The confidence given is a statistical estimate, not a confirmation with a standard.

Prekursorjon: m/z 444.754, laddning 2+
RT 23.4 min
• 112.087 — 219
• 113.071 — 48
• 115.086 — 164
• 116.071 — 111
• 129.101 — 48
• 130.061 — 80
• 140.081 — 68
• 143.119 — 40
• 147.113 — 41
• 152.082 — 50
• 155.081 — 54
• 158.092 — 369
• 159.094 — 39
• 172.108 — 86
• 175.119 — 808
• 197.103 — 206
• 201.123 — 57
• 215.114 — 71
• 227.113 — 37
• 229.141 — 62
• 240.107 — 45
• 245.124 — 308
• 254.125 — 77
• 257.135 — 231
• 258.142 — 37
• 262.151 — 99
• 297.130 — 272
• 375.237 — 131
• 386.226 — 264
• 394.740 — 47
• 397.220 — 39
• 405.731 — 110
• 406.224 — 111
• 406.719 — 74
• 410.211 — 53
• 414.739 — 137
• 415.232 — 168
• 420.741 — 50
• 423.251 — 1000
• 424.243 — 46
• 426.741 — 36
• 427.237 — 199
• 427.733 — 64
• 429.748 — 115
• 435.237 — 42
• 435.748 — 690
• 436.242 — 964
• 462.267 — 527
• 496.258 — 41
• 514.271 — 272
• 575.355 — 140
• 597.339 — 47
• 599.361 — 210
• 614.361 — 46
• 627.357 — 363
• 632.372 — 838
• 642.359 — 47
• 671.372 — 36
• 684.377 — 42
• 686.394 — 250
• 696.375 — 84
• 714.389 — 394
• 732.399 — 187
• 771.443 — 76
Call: (carb)-GRGLSLSR
Est. probability: 90%
Modified residues: carbamylation on the N-terminus | Formula: C35H65N15O12 | Monoisotopic mass: 887.4937 Da | Explained intensity: 70% | Neutral mass: 887.493 Da
Matched peaks:
112.087 immonium R-NH3
158.092 y1-NH3
159.094 y1-NH3 iso1
175.119 y1
201.123 int. LS
229.141 a2
240.107 b2-NH3
245.124 y2-NH3
257.135 b2
258.142 int. GLS
262.151 y2
297.130 b3-NH3
375.237 y3
386.226 y7-NH3^2+
394.740 y7^2+
410.211 b4-NH3
427.237 b4
435.748 precursor-H2O^2+
436.242 precursor-NH3^2+
462.267 y4
496.258 b5-H2O
514.271 b5
575.355 y5
599.361 a6
614.361 y6-H2O
627.357 b6
632.372 y6
686.394 a7
696.375 b7-H2O
714.389 b7
771.443 y7-NH3

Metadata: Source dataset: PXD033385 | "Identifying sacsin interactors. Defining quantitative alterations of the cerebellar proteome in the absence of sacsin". The study covers Homo sapiens and Mus musculus. The protease here was trypsin. Tandem mass spectra were obtained by HCD.